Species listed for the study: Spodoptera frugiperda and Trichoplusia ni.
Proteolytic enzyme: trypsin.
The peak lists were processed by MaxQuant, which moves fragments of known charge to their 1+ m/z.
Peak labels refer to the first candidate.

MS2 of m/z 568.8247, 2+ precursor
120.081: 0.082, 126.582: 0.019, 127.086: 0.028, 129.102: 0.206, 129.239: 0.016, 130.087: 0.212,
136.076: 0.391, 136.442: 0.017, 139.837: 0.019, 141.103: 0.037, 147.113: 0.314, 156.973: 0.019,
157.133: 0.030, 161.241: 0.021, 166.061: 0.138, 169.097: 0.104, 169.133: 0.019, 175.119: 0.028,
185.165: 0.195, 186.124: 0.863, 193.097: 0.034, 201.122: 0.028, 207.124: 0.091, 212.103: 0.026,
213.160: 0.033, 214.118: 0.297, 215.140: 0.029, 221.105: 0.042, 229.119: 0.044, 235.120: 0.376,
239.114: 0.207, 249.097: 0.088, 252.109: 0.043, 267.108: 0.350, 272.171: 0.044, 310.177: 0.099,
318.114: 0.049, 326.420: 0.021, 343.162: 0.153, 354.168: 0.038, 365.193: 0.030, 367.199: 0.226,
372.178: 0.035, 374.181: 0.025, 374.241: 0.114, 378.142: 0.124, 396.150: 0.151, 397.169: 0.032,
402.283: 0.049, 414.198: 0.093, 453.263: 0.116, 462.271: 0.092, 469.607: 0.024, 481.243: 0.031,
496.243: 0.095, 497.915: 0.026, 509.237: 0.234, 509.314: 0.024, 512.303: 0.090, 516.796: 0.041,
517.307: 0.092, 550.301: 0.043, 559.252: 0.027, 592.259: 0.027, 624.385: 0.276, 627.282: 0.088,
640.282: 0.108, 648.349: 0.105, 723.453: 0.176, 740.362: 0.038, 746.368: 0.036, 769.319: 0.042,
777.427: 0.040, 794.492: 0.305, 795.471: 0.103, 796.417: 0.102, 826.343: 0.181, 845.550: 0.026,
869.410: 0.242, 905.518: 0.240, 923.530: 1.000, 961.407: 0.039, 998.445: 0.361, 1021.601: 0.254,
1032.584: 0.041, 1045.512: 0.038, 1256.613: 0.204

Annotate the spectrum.
| m/z | ion |
|---|---|
| 129.102 | y1-H2O |
| 130.087 | y1-NH3 |
| 147.113 | y1 |
| 185.165 | internal VL-CO |
| 186.124 | a2 |
| 201.122 | internal VE-CO |
| 213.160 | internal VL |
| 214.118 | b2 |
| 229.119 | internal VE |
| 252.109 | internal HN |
| 343.162 | b3 |
| 365.193 | internal LHN |
| 374.241 | y3 |
| 397.169 | b4-NH3 |
| 414.198 | b4 |
| 453.263 | y8-H2O^2 |
| 462.271 | y8^2 |
| 496.243 | b5-NH3 |
| 624.385 | y5 |
| 723.453 | y6 |
| 794.492 | y7 |
| 905.518 | y8-H2O |
| 923.530 | y8 |

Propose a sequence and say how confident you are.
NVEAVLHNLK
Assignment confidence: 0.99